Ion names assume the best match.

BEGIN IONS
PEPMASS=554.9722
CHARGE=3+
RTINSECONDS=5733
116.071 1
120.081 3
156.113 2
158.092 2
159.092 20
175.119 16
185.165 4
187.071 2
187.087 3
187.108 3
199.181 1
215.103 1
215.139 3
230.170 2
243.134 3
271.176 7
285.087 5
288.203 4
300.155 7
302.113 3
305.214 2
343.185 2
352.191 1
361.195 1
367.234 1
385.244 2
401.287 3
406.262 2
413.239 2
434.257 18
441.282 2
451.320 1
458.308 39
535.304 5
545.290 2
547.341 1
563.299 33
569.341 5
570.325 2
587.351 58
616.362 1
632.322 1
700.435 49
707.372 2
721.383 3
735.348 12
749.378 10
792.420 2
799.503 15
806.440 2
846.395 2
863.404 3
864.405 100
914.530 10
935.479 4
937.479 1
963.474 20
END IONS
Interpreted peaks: {"158.092": "y1-17", "159.092": "Imm-W", "175.119": "y1", "187.071": "internal-EG", "187.108": "internal-DV-28", "215.103": "internal-DV", "215.139": "internal-IE-28", "243.134": "internal-IE", "271.176": "y2-17", "288.203": "y2", "300.155": "internal-IEG", "302.113": "internal-WD", "305.214": "whole tag", "401.287": "y3", "406.262": "a1", "413.239": "internal-IEGL", "434.257": "b1", "441.282": "y4-17", "458.308": "y4", "535.304": "a2", "545.290": "b2-18", "563.299": "b2", "569.341": "y5-18", "570.325": "y5-17", "587.351": "y5", "700.435": "y6", "721.383": "a3", "749.378": "b3", "799.503": "y7", "846.395": "b4-18", "864.405": "b4", "914.530": "y8", "935.479": "a5", "963.474": "b5"}
Possible peptides:
#1 (+304.21)-EEWDVIEGLIR (confidence 99%)
PTMs: a TMTpro tag on the N-terminus; Bond coverage: 10 of 10; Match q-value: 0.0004; Taxon: Rattus norvegicus; Observed mass: 1661.895 Da

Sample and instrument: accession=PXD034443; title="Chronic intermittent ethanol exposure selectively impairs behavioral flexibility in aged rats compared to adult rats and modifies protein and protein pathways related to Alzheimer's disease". The biological material was derived from Rattus norvegicus. Sample details: material: hippocampus; time: young adult (8 weeks old at start); tmt mix: ethanol gavage and water gavage rats; fraction: 20. Proteins were proteolysed with trypsin. Instrument used: Q Exactive HF.